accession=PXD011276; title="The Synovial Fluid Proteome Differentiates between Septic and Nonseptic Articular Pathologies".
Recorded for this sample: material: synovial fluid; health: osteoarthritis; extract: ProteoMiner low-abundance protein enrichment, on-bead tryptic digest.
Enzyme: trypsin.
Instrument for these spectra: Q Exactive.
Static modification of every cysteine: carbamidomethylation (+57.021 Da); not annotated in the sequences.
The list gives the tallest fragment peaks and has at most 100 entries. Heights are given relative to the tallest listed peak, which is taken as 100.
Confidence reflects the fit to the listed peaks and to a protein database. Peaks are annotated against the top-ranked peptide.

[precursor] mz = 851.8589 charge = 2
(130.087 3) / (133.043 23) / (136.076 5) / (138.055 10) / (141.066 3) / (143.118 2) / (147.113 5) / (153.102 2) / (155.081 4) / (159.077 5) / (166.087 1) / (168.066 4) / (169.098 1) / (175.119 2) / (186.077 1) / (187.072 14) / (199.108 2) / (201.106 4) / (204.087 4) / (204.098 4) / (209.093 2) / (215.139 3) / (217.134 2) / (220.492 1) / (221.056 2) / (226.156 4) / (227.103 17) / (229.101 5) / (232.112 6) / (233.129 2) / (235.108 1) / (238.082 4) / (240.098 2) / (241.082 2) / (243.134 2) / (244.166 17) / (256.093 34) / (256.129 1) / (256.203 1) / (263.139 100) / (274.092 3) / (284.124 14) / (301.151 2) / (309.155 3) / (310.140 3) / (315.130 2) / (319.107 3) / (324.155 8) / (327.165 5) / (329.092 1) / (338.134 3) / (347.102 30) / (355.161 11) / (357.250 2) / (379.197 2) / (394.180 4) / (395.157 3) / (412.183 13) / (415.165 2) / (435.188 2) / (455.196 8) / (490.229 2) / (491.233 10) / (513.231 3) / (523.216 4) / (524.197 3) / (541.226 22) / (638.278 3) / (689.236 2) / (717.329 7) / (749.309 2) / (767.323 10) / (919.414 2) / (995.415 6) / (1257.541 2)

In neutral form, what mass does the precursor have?
Neutral mass: 1701.703 Da; formula: (m/z − 1.00728) × 2.

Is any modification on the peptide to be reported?
No, nothing to report.

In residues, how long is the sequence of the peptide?
Residue count: 15.

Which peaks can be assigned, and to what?
166.09	y1+
263.14	y2+
394.18	y3+
491.23	y4+
717.33	y6+
1257.54	y11+
187.07	b2+
347.10	b3+
329.09	b3-H2O+
159.08	a2+
319.11	a3+
284.12	int. PGE
315.13	int. GEQ
324.16	int. PEP
355.16	int. QEP
412.18	int. PGEQ
455.20	int. PEPM
541.23	int. PGEQE
638.28	int. PGEQEP
133.04	C(cam) immonium

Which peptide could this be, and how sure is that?
GECVPGEQEPEPMPF [0.99]

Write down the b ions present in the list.
b2 and b3.

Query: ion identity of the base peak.
Peak m/z 263.139 -> y2+: the last 2 residues (PF), charge 1+.